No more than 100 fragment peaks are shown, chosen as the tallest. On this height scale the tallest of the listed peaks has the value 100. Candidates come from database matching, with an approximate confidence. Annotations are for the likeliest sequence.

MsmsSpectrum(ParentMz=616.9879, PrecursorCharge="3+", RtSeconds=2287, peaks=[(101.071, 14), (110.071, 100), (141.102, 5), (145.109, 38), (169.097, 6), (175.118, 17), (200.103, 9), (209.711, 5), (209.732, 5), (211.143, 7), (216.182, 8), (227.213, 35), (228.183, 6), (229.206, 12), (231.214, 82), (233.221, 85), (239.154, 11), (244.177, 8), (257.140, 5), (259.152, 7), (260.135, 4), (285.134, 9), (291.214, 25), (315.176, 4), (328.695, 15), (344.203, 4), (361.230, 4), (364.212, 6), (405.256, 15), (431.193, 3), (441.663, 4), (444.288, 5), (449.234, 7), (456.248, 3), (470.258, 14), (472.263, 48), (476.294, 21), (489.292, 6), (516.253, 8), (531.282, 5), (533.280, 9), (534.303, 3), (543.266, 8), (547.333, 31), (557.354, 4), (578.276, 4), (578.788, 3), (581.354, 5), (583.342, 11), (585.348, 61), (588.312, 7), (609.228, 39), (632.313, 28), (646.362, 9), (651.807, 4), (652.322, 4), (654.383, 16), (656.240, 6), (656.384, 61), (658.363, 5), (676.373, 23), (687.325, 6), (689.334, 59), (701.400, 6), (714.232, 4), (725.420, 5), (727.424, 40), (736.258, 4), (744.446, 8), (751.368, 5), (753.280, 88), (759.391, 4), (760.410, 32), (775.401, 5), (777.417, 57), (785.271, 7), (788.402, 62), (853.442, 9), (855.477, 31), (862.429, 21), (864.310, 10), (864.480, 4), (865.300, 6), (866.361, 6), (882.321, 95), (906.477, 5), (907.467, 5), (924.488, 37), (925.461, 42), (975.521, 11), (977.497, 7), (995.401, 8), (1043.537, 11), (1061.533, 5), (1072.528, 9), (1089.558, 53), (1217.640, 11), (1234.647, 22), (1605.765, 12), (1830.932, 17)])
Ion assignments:
m/z 291.214: y(1) +K[+144.1021]
m/z 405.256: y(2) +N
m/z 476.294: y(3) +A
m/z 547.333: y(4) +A
m/z 676.373: y(5) +E
m/z 777.417: y(6) +T
m/z 924.488: y(7) +F
m/z 1061.533: y(8) +H
m/z 531.282: y(8)²⁺
m/z 1217.640: y(10) +GV
m/z 1605.765: y(13) +SWD
m/z 244.177: b(1) +[+144.1021]-V
m/z 632.313: b(4) +SWD
m/z 689.334: b(5) +G
m/z 788.402: b(6) +V
m/z 925.461: b(7) +H
m/z 1072.528: b(8) +F
m/z 651.807: b(10)²⁺ +TE
m/z 687.325: b(11)²⁺ +A
m/z 658.363: y(5)-H2O
m/z 906.477: y(7)-H2O
m/z 1043.537: y(8)-H2O
m/z 751.368: y(12)-NH3²⁺
m/z 216.182: a(1)
m/z 489.292: a(3)
m/z 760.410: a(6)
m/z 110.071: H immonium
m/z 145.109: whole tag
Peptide matches:
1. [+144.1021]-VSWDGVHFTEAANK[+144.1021], secure
Monoisotopic mass: 1847.9410 Da; Matched intensity: 36%; Measured neutral mass: 1847.942 Da; Order not fixed by the main ion series: S2-D4

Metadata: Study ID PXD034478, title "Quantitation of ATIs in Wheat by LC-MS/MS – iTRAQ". Species in the dataset: Triticum aestivum and Triticum turgidum subsp. durum. Sample details: material: wholemeal flour (grain); extract: total extractable protein (50% 1-propanol, Tris-HCl, DTT), tryptic peptides; itraq mix: control cultivar (114, 116) and ATI-silenced line (115, 117). Peptides were produced with trypsin as the protease. The instrument used was Q Exactive HF.